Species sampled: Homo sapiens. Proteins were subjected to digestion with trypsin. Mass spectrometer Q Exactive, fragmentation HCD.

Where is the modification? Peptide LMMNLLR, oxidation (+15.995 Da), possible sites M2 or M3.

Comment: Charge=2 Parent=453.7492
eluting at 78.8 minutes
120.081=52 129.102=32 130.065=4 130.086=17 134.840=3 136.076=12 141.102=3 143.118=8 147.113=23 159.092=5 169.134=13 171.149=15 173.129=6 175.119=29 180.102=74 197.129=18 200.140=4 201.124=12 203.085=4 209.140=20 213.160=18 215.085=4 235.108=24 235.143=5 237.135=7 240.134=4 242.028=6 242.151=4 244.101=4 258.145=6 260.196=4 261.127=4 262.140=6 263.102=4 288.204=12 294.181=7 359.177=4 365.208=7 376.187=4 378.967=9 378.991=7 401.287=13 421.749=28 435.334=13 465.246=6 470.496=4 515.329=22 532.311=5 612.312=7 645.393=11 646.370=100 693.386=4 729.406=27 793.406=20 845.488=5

There is a fit between b_2 at 261.127 and y_5 at 646.370 and M2, and none between b_2 at 261.127 and y_5 at 646.370 and M3. With the modification at M2, the peptide reads LM[Oxidation]MNLLR.

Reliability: 0.99
Fragment matches: 646.370 [y_5], 175.119 [y_1], 421.749 [precursor-CH4SO 2+], 729.406 [y_6-CH4SO], 515.329 [y_4], 793.406 [y_6], 197.129 [b_2-CH4SO], 401.287 [y_3], 288.204 [y_2], 359.177 [internal MNL], 261.127 [b_2]